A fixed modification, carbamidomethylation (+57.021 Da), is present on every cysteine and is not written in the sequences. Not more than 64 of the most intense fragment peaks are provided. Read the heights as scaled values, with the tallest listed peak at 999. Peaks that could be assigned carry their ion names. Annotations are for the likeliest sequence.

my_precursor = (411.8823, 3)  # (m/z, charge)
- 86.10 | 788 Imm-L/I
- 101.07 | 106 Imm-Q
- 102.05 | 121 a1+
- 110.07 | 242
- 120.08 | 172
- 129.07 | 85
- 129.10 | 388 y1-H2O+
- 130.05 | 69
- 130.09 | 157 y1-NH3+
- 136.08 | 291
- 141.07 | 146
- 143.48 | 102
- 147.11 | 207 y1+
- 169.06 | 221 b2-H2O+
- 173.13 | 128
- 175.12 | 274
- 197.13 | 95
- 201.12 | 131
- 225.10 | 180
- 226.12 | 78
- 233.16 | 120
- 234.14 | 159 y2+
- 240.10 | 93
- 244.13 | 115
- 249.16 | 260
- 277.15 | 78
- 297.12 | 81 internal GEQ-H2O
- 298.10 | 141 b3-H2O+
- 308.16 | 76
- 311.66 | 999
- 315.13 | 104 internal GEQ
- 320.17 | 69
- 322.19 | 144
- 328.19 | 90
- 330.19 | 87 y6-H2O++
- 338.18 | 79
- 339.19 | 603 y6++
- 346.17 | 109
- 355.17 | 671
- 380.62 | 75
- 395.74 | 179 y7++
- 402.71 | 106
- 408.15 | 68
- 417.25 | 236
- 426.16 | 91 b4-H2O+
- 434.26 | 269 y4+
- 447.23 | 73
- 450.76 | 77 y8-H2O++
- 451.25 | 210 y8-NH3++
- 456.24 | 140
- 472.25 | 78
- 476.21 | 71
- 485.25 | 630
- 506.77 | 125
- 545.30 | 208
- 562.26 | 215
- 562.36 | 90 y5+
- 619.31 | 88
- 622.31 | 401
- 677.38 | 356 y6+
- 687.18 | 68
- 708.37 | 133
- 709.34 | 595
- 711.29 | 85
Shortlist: {"EGEQIN(+0.98)KSLSK": "99%"}
Elemental formula: C51H88N14O21
Theoretical neutral mass: 1232.6248 Da
Error: +0.2 ppm
Intensity explained: 35%
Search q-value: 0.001
Protein: Mitotic chromosome and X-chromosome-associated protein mix-1 (mix-1, Q09591)
Protein positions: 329-339
Protein's organism: Caenorhabditis elegans
Order not fixed by the main ion series: E1-Q4, S8-L9

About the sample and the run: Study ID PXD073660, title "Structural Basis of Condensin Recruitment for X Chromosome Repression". The biological source of the sample is Caenorhabditis elegans. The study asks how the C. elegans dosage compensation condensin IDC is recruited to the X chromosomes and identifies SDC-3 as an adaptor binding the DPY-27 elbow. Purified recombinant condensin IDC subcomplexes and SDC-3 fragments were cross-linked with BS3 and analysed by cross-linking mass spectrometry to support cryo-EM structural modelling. Experimental condition: treatment: BS3 cross-linking; dose: 0.5 mM BS3; extract: in-gel trypsin digest of cross-linked bands. The protein sample was treated with trypsin for digestion. MS/MS acquired on Orbitrap Ascend.